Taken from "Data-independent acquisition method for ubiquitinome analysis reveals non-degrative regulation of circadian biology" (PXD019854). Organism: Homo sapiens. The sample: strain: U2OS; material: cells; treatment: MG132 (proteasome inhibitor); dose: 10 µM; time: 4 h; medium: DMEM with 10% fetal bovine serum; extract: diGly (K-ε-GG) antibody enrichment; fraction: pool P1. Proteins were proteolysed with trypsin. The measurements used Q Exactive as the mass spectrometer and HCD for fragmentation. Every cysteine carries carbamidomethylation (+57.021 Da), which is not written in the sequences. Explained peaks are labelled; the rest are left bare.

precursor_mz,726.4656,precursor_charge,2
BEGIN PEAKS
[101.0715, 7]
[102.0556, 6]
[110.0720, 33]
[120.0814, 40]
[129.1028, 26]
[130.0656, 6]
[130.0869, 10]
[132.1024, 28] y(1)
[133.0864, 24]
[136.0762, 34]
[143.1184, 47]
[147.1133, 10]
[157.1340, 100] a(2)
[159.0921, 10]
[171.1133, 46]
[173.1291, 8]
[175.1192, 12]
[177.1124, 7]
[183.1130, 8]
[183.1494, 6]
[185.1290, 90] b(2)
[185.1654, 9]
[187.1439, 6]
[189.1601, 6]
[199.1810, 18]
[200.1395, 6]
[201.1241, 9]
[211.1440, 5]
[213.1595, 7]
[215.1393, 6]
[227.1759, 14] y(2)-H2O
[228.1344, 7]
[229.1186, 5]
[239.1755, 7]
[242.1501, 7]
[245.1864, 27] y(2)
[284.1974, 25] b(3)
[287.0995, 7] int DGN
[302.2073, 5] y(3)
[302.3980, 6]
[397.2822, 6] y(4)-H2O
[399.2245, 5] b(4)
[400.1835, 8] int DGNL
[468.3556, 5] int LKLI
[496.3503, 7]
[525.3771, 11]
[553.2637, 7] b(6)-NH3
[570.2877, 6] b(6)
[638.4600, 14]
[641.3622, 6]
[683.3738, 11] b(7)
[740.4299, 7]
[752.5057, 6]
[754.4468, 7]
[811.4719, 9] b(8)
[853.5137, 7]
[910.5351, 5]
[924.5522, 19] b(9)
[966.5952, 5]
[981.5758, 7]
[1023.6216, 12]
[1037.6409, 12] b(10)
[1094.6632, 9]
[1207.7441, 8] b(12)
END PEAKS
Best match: AIVDGNLKLILGLI
Reliability: 99%
PTMs: none | Calculated monoisotopic mass: 1450.9123 Da | Error: +3.0 ppm | Bonds covered: 11 of 13 | Neutral mass: 1450.917 Da | Specificity: one end was not made by the enzyme | Residues whose order the peaks leave open: A1-I2, G5-N6